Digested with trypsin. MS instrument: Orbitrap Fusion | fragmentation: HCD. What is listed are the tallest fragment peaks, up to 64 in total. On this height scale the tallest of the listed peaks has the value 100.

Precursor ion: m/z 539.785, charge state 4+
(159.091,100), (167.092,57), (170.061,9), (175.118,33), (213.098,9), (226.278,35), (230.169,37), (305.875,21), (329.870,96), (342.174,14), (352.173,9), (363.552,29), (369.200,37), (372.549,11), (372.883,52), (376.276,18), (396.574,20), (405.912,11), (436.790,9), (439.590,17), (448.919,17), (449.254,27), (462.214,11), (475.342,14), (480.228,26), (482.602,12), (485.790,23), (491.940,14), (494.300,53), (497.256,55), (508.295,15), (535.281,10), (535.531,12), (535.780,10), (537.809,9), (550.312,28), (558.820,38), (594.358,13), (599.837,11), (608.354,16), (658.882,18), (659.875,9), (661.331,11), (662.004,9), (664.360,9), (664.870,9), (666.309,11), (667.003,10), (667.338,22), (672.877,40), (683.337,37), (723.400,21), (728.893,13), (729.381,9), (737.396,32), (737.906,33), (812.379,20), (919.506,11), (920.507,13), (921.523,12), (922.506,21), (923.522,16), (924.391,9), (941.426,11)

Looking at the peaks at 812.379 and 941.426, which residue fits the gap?
Observed difference: 129.047. Matching residue: glutamate (E). Residue mass: 129.043.

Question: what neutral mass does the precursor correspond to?
The value is 2155.111 Da, the product of (m/z − 1.00728) and 4.

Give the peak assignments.
y1: 175.118
y2: 369.200
y3: 497.256
y4: 683.337
y4(2+): 342.174
y5: 812.379
y6: 941.426
b3(2+): 436.790
b4(2+): 494.300
b4(3+): 329.870
b5(2+): 558.820
b5(3+): 372.883
b6(2+): 608.354
b6(3+): 405.912
b7(2+): 672.877
b7(3+): 448.919
b8(2+): 737.396
b8(3+): 491.940
b11(3+): 661.331
y2-NH3: 352.173
y3-NH3: 480.228
y4-NH3: 666.309
y6-NH3: 924.391
y6-H2O(2+): 462.214
b4-NH3(2+): 485.790
b5-NH3(2+): 550.312
b6-NH3(2+): 599.837
b7-NH3(2+): 664.360
b8-NH3(2+): 728.893
prec-H2O(4+): 535.281
prec-NH3(4+): 535.531
imm W: 159.091
whole tag: 230.169
b7(3+) 13C: 449.254
prec-NH3(4+) 13C: 535.780

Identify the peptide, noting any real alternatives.
- (tmt)-RK(tmt)EDEVEEWQH(cam)R 90%